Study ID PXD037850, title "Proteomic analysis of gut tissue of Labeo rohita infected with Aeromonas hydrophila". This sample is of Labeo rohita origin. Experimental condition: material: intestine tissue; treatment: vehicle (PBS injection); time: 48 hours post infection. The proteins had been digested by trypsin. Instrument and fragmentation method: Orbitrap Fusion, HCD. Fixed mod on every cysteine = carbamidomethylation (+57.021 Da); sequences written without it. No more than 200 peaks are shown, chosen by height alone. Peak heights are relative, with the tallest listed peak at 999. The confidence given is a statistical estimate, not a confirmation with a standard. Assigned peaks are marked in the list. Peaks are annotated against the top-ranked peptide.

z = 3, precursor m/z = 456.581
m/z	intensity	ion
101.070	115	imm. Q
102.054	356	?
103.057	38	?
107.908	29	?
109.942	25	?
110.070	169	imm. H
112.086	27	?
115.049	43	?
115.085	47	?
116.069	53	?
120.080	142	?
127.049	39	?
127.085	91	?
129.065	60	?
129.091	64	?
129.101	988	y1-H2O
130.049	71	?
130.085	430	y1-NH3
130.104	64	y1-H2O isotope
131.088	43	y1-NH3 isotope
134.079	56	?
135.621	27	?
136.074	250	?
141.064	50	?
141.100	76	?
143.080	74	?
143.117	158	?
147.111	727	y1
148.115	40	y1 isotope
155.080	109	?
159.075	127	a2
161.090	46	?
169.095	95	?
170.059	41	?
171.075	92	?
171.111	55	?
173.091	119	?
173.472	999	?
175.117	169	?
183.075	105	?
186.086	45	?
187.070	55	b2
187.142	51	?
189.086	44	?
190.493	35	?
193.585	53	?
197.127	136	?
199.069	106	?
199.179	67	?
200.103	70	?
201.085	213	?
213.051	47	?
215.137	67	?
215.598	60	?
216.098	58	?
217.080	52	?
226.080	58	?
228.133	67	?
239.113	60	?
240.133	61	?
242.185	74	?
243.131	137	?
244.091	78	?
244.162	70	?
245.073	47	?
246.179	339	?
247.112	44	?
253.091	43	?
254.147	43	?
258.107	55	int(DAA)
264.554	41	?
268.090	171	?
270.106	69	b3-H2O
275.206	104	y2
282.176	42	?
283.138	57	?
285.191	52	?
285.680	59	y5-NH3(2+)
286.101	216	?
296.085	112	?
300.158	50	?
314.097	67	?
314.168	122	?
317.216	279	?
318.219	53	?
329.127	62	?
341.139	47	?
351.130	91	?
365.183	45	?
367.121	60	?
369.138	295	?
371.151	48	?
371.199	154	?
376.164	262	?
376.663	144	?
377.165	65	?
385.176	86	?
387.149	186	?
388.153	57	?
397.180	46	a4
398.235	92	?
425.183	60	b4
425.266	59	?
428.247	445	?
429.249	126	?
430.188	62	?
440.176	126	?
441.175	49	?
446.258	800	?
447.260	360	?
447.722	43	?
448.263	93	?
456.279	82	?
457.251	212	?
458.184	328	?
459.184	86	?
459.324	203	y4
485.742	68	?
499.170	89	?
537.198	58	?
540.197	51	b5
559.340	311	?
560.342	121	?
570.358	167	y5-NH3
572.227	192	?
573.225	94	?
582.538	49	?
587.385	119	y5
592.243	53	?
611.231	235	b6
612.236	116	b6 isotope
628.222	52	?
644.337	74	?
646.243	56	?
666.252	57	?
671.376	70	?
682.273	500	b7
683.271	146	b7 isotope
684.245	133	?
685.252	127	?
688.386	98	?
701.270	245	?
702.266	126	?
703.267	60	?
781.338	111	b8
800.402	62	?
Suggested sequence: DATHDAAVQALKK
Certainty: confident, 99%
Elemental formula: C58H98N18O20 | Theoretical neutral mass: 1366.7205 Da | Explained intensity: 26% | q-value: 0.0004 | Order not fixed by the main ion series: D1-A2, T3-H4, A10-L11